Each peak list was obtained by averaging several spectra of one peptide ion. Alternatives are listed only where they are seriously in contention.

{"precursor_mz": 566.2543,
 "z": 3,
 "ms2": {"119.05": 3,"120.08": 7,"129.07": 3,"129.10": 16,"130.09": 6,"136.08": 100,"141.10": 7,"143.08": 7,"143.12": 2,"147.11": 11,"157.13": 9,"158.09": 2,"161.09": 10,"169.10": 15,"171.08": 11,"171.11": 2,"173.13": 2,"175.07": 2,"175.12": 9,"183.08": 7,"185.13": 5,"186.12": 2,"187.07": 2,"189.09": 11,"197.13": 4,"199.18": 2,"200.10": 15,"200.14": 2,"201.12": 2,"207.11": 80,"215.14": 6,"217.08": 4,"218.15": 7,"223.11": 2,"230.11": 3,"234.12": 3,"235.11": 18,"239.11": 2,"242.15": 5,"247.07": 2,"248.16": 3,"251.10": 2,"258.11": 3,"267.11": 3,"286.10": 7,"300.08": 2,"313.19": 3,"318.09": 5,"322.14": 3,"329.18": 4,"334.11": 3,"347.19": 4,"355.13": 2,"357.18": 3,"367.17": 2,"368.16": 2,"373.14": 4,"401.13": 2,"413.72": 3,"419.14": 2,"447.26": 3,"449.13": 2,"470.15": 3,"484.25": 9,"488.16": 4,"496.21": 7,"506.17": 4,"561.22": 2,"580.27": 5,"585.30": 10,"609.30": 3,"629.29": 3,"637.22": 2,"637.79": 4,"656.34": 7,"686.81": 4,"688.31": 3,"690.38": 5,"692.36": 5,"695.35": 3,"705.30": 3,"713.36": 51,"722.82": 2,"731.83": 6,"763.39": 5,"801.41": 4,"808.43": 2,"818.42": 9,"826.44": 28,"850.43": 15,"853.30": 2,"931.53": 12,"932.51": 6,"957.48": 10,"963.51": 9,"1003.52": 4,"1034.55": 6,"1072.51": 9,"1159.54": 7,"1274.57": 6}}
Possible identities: {"AYSTDSN(deam)MLGATHEAK": "firm"}
Chemical formula: C70H109N19O28S
Share of listed intensity explained: 67%
Stretches of unproven order: A1-Y2
Annotated peaks: 129.07 -> int(GA) | 129.10 -> y(1)-H2O+ | 130.09 -> y(1)-NH3+ | 136.08 -> Imm-Y | 143.12 -> int(LG-CO) | 147.11 -> y(1)+ | 161.09 -> int(ST-CO) | 171.08 -> int(ST-H2O) | 171.11 -> int(LG) | 189.09 -> int(ST) | 200.14 -> y(2)-H2O+ | 201.12 -> y(2)-NH3+ | 207.11 -> a(2)+ | 217.08 -> int(TD) | 218.15 -> y(2)+ | 223.11 -> int(YS-CO) | 230.11 -> int(GAT) | 235.11 -> b(2)+ | 239.11 -> int(TH) | 242.15 -> int(LGA) | 247.07 -> int(N(deam)M) | 251.10 -> int(YS) | 267.11 -> int(HE) | 300.08 -> int(DSN(deam)-H2O) | 318.09 -> int(DSN(deam)) | 322.14 -> b(3)+ | 329.18 -> y(3)-H2O+ | 334.11 -> int(SN(deam)M) | 347.19 -> y(3)+ | 357.18 -> y(7)++ | 367.17 -> int(GATH) | 368.16 -> int(THE) | 413.72 -> y(8)++ | 419.14 -> int(TDSN(deam)) | 449.13 -> int(DSN(deam)M) | 484.25 -> y(4)+ | 580.27 -> y(11)++ | 585.30 -> y(5)+ | 637.79 -> y(12)++ | 656.34 -> y(6)+ | 688.31 -> y(13)++ | 695.35 -> y(7)-H2O+ | 713.36 -> y(7)+ | 722.82 -> y(14)-H2O++ | 731.83 -> y(14)++ | 808.43 -> y(8)-H2O+ | 826.44 -> y(8)+ | 853.30 -> b(8)-H2O+ | 957.48 -> y(9)+ | 1072.51 -> y(10)+ | 1159.54 -> y(11)+ | 1274.57 -> y(12)+

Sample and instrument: This one is from Escherichia coli. The experiment used HCD for fragmentation.